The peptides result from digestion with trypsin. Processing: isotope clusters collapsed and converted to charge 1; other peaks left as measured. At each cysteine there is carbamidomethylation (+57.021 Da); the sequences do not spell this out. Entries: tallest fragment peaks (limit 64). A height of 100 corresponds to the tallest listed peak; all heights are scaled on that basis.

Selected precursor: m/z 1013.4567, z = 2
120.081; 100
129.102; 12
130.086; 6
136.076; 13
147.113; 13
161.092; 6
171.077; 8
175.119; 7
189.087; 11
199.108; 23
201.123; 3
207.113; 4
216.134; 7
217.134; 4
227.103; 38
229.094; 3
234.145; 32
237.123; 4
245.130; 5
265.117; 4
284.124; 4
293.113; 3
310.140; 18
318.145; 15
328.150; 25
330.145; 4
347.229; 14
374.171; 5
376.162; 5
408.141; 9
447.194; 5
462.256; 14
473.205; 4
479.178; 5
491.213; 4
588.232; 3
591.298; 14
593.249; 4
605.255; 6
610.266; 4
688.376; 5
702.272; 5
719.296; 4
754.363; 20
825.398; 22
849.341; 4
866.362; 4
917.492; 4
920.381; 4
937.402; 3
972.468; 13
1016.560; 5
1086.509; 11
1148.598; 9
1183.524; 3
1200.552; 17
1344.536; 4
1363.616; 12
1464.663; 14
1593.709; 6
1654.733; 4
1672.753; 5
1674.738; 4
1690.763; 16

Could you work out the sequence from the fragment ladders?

The precursor, m/z 1013.4567 with charge state 2+, has neutral mass 2024.899 Da.

y ions: C-terminus first, starting mass water plus a proton (19.018):
y1 147.113: +128.095 = K
y2 234.145: +87.032 = S
y3 347.229: +113.084 = L/I
y4 462.256: +115.027 = D
y5 591.298: +129.042 = E
y6 754.363: +163.065 = Y
y7 825.398: +71.035 = A
y8 972.468: +147.070 = F
y9 1086.509: +114.041 = N
y10 1200.552: +114.043 = N
y11 1363.616: +163.064 = Y
y12 1464.663: +101.047 = T
y13 1593.709: +129.046 = E
y14 1690.763: +97.054 = P
Mass difference, last y ion to MH+: 335.14 = a gap (residues unknown)

Putting the steps together: {335.14}PETYNNFAYEDLSK. This is not a full sequence. Read L as L or I.

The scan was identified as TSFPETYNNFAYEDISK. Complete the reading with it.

335.14 = TSF (calculated 335.148)
Whole peptide: calculated 2024.900 Da, measured 2024.899.

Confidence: 0.99
Matched peaks:
120.081  Imm-F
129.102  y1-18
130.086  y1-17
136.076  Imm-Y
147.113  y1
161.092  a2
171.077  b2-18
189.087  b2
199.108  internal-PE-28
201.123  internal-IS
216.134  y2-18
217.134  internal-FP-28
227.103  internal-PE
229.094  internal-NN
234.145  y2
237.123  internal-TY-28
245.130  internal-FP
265.117  internal-TY
293.113  internal-YE
310.140  internal-PET-18
318.145  b3-18
328.150  internal-PET
347.229  y3
374.171  internal-FPE
376.162  internal-NNF
408.141  internal-YED
462.256  y4
479.178  internal-AYED
491.213  internal-PETY
591.298  y5
605.255  internal-PETYN
719.296  internal-PETYNN
754.363  y6
825.398  y7
972.468  y8
1086.509  y9
1200.552  y10
1363.616  y11
1464.663  y12
1593.709  y13
1672.753  y14-18
1690.763  y14